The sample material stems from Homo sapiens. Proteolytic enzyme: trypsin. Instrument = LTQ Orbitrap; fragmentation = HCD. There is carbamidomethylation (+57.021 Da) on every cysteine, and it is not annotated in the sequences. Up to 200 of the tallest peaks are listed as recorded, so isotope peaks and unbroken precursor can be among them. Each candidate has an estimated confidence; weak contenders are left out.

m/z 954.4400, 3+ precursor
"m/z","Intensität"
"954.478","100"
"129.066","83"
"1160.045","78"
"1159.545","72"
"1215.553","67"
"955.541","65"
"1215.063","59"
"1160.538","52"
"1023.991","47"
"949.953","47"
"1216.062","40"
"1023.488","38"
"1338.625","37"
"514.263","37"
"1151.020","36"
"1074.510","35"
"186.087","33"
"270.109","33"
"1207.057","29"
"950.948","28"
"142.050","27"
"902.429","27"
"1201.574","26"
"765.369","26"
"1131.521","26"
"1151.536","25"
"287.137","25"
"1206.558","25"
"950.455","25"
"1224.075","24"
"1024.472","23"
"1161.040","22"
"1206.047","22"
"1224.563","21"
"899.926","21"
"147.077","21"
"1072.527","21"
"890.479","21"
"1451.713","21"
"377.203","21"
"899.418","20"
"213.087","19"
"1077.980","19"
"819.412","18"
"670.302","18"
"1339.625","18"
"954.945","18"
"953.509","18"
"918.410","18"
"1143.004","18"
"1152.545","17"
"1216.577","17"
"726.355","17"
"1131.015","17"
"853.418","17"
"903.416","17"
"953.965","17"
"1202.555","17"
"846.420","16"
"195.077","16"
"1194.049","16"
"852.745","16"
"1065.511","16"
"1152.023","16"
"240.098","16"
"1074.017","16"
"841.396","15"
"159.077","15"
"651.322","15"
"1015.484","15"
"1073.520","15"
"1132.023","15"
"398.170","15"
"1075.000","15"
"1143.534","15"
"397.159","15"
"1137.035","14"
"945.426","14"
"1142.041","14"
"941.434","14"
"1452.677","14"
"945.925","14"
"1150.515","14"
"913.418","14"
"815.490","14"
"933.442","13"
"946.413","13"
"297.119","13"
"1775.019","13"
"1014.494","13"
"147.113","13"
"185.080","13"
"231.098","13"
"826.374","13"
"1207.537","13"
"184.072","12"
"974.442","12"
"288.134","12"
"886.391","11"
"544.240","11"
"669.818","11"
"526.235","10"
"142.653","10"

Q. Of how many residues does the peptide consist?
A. 24 residues in total.

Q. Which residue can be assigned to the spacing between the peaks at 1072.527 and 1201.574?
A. Observed 129.047, residue mass 129.043, matched to glutamate (E).

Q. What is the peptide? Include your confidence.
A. TWQQGNTFTCSVLHEGLHNHHTEK (confidence 0.90)

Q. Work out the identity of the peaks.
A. y1 +K 147.11, y3 +TE 377.20, y4 +H 514.26, y5 +H 651.32, y6 +N 765.37, y7 +H 902.43, y9 +GL 1072.53, y10 +E 1201.57, y11 +H 1338.63, y11^2 669.82, y12 +L 1451.71, y12^2 726.36, y14^2 +SV 819.41, y15^2 +C 899.42, y16^2 +T 949.95, y17^2 +F 1023.49, y19^2 +NT 1131.02, y20^2 +G 1159.55, b2 +TW 288.13, y16-NH3^2 941.43, y17-H2O^2 1014.49, y18-NH3^2 1065.51, y20-NH3^2 1151.02, y21-NH3^2 1215.06, b4-H2O 526.24, b8-H2O 945.43, b8-NH3 946.41, b15-H2O^2 886.39, int. QG 186.09, int. TE-H2O 213.09, int. TE 231.10, y15^2 isotope 899.93, y16^2 isotope 950.46, y17^2 isotope 1023.99, y19^2 isotope 1131.52, y19^2 2nd isotope 1132.02, y20^2 isotope 1160.05, y20^2 2nd isotope 1160.54, y20^2 3rd isotope 1161.04, y11 isotope 1339.63

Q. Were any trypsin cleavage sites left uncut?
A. Missed cleavages: none.